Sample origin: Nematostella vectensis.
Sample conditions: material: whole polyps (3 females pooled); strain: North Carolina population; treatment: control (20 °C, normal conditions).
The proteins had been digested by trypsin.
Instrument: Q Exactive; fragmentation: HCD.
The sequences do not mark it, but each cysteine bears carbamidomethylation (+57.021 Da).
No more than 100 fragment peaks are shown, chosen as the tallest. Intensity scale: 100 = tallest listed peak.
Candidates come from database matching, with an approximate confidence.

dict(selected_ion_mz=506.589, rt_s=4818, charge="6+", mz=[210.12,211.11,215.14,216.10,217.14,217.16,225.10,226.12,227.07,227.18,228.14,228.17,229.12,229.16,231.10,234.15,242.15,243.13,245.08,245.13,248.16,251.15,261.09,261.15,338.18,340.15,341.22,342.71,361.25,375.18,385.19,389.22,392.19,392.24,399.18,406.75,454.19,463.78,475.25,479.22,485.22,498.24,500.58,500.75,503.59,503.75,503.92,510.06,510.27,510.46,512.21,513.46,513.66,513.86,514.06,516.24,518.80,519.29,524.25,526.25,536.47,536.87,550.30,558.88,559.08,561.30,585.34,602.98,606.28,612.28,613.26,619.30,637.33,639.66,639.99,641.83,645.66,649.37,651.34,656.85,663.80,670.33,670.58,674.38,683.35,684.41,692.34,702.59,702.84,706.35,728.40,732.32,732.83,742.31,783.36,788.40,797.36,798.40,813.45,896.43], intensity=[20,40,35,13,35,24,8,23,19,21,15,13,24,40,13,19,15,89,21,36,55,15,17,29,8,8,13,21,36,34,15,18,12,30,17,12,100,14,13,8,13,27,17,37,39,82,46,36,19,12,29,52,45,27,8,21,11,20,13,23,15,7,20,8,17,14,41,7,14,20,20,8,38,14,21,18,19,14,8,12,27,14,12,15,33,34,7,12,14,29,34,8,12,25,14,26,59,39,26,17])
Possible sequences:
1. QVEDERTELEDHLQEEQNKVSHLTK - probable
Chemical formula: C126H204N38O49
Matched intensity: 32%
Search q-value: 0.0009
Protein's organism: Nematostella vectensis
Precursor neutral mass: 3033.490 Da
Order taken from the database: Q1-V2, E3-E8, E10-Q14, E15-Q17, S21-H22, T24-K25
Ions assigned: 248.16 -> y2 +TK, 361.25 -> y3 +L, 585.34 -> y5 +SH, 684.41 -> y6 +V, 342.71 -> y6(2+), 406.75 -> y7(2+) +K, 463.78 -> y8(2+) +N, 656.85 -> y11(2+) +EEQ, 645.66 -> y16(3+), 683.35 -> y17(3+) +L, 228.14 -> b2 +QV, 518.80 -> y9-18(2+), 519.29 -> y9-17(2+), 210.12 -> b2-18, 211.11 -> b2-17, 340.15 -> b3-17, 454.19 -> b4-18, 485.22 -> b8-18(2+), 606.28 -> b10-18(2+), 663.80 -> b11-18(2+), 732.32 -> b12-18(2+), 503.59 -> prec-18(6+), 503.75 -> prec-17(6+), 338.18 -> internal SHL, 516.24 -> internal ERTE, 503.92 -> prec-17(6+) 13C, 732.83 -> b12-18(2+) 13C